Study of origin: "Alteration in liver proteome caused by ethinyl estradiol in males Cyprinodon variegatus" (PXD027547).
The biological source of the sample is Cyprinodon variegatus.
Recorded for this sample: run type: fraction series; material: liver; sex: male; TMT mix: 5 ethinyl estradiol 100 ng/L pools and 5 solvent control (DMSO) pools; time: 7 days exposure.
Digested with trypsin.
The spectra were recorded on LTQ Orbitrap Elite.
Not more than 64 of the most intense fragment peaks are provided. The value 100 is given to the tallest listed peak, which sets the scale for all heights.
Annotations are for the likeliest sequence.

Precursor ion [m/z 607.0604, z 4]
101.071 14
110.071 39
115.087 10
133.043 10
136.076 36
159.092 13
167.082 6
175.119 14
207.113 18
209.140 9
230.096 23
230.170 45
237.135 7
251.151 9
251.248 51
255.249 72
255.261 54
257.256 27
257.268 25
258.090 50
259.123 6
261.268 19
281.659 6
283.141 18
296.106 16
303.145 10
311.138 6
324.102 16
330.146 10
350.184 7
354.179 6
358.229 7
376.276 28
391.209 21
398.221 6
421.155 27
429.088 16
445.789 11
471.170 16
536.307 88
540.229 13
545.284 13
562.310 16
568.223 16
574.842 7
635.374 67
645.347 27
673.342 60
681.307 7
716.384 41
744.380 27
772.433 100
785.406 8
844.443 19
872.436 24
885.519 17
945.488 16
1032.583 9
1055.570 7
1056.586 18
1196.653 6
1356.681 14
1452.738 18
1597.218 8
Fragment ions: [(376.276, "y1 +K(+229.16)"), (536.307, "y2 +C(+57.02)"), (635.374, "y3 +V"), (772.433, "y4 +H"), (885.519, "y5 +I"), (1032.583, "y6 +F"), (1452.738, "y9 +PC(+57.02)Y"), (391.209, "b3 +AYR"), (545.284, "b5 +PG"), (673.342, "b6 +Q"), (744.380, "b7 +A"), (872.436, "b8 +Q"), (207.113, "a2"), (645.347, "a6"), (716.384, "a7"), (844.443, "a8"), (209.140, "internal HV-CO"), (230.096, "internal PC(+57.02)-CO"), (237.135, "internal HV"), (251.151, "internal IH"), (258.090, "internal PC(+57.02)"), (283.141, "internal PGQ"), (296.106, "internal C(+57.02)Y-CO"), (311.138, "internal YF"), (324.102, "internal C(+57.02)Y"), (354.179, "internal PGQA"), (398.221, "internal FIH"), (421.155, "internal PC(+57.02)Y"), (471.170, "internal C(+57.02)YF"), (568.223, "internal PC(+57.02)YF"), (681.307, "internal PC(+57.02)YFI"), (101.071, "imm Q"), (110.071, "imm H"), (133.043, "imm C(cam)"), (136.076, "imm Y"), (230.170, "cleaved tag")]
ID: AYRPGQAQTPC(+57.02)YFIHVC(+57.02)K(+229.16)
P(correct): 99%
Not ruled out: none
Molecular formula: C106[13C]4H166N29[15N]O28S2
Calculated mass: 2424.2034 Da
Matched intensity: 67%
Cleavages seen: 12 of 17
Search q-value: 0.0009
From protein: Glycine N-methyltransferase (A0A3Q2CRK8)
Residues: 275-292